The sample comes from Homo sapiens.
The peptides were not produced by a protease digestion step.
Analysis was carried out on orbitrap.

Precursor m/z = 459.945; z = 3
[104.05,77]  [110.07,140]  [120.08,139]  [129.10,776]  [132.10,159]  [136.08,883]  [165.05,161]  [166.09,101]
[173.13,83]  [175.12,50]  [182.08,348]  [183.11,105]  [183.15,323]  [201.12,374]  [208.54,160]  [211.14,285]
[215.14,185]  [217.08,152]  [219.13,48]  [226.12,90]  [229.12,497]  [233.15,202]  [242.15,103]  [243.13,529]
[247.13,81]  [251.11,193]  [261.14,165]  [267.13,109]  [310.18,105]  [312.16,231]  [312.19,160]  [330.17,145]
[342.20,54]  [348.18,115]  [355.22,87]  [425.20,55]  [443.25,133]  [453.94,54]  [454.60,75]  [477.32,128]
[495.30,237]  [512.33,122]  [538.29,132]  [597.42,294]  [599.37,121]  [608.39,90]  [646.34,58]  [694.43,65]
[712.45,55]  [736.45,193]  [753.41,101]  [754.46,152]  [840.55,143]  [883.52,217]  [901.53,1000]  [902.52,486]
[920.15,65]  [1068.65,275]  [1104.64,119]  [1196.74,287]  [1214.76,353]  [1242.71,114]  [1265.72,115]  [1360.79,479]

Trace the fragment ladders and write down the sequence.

Since the precursor at m/z 459.945 has charge 3+, its neutral mass is 1376.813 Da.

Beginning at water plus a proton (19.018), read the y ions from the C-terminus:
y1 182.08: +163.06 = Y
y2 310.18: +128.10 = K
y3 425.20: +115.02 = D
y4 538.29: +113.09 = L/I
y6 753.41: +215.12 = perhaps K + S (order unknown)
From the last y ion to the whole peptide (MH+): 624.41 = a gap that this step does not resolve

The b-ion series, read from the N-terminus, with a start of 1.007 (one proton):
b 512.33: +511.32 = a gap that this step does not resolve
b 712.45: +200.12 = perhaps L/I + S, or T + V (order unknown)
b 840.55: +128.10 = K
b 1068.65: +228.10 = perhaps D + L/I, or E + V, or M + P, or N + N (order unknown)
b 1196.74: +128.09 = K
What remains between the final b ion and the whole peptide (MH+, less water)? 163.07 = Y

Given the precursor mass, the b ion at 512.33 and the y ion at 753.41 break bonds that are 113.09 apart: L/I
Given the precursor mass, the b ion at 712.45 and the y ion at 753.41 break bonds that are 87.03 apart: S

That gives [511.32 Da]LSKLDKY; these steps do not settle the rest. L = Leu or Ile.

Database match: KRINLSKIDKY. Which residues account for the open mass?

- KRIN: calculated 511.323, observed 511.32
Whole peptide: calculated 1376.814 Da, measured 1376.813.

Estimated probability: 99%
Peak assignments: 136.08 = imm Y, 182.08 = y1, 1196.74 = b10, 1068.65 = b9, 495.30 = b4-NH3, 840.55 = b7, 538.29 = y4, 477.32 = b8++, 512.33 = b4, 310.18 = y2, 753.41 = y6, 608.39 = b5-NH3, 694.43 = b6-H2O, 425.20 = y3, 712.45 = b6, 453.94 = precursor-H2O+++